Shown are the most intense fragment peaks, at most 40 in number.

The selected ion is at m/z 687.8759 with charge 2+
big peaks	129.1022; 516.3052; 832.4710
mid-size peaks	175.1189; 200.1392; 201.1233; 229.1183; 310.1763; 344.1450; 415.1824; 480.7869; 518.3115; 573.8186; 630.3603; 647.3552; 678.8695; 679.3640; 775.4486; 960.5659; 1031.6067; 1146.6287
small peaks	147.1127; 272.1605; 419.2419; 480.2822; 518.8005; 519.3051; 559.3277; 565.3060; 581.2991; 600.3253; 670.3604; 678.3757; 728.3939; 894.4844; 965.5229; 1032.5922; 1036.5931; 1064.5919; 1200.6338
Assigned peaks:
175.1189,y1
200.1392,internal-AK
201.1233,a2
229.1183,b2
344.1450,b3
415.1824,b4
419.2419,y3
480.7869,y8^2
516.3052,y9^2
518.3115,y4
565.3060,y10-NH3^2
573.8186,y10^2
630.3603,y11^2
647.3552,y5
678.8695,parent-H2O^2
679.3640,parent-NH3^2
728.3939,b7
775.4486,y6
832.4710,y7
960.5659,y8
1031.6067,y9
1146.6287,y10
1200.6338,b11
ID: DLDAKGKEVLMR (prob. 0.99)
Monoisotopic mass: 1373.7337 Da
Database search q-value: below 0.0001
Protein's organism: Akkermansia muciniphila
Observed mass: 1373.737 Da

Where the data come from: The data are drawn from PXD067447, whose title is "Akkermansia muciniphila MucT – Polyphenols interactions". Material from Akkermansia muciniphila ATCC BAA-835 was analysed. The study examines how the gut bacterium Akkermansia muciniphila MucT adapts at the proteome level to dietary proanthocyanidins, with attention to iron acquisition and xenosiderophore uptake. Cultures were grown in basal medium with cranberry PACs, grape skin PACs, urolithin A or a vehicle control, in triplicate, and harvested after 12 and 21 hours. Experimental condition: strain: MucT (ATCC BAA-835); material: cells; medium: basal medium; treatment: vehicle control; time: 21 h. Protease: trypsin. MS/MS on Orbitrap Exploris 480, fragmentation by HCD.